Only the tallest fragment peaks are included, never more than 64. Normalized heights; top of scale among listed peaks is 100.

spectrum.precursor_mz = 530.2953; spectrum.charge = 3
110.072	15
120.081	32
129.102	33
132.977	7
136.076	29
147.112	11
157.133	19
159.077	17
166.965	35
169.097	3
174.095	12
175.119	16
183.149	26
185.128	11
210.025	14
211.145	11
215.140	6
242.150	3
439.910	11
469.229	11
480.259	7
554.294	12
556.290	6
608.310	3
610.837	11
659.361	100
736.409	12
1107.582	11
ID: TGIPLEEIKQAFSR (confidence 0.99)
Chemical formula: C71H117N19O22
Theoretical neutral mass: 1587.8621 Da
Precursor error: +1.3 ppm
Share of listed intensity explained: 58%
Bond coverage: 8 of 13
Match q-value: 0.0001
Observed mass: 1587.864 Da
Residues whose order the peaks leave open: T1-G2, E6-I8, A11-S13
Fragment annotation: 659.361 (y11^2), 120.081 (Imm-F), 183.149 (internal IP-CO), 159.077 (b2), 175.119 (y1), 736.409 (y6), 554.294 (y9^2), 439.910 (y11^3), 469.229 (internal PLEE), 610.837 (y10^2), 211.145 (internal IP), 1107.582 (y9), 480.259 (y4), 608.310 (y5)

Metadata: organism=Pseudomonas putida KT2440. Experimental condition: strain: PaW85 (KT2440 isogenic); material: whole cells; genotype: truA deletion; medium: M9 glucose + casamino acids; time: mid-log phase. The enzyme used for digestion was trypsin. The data come from LTQ Orbitrap XL.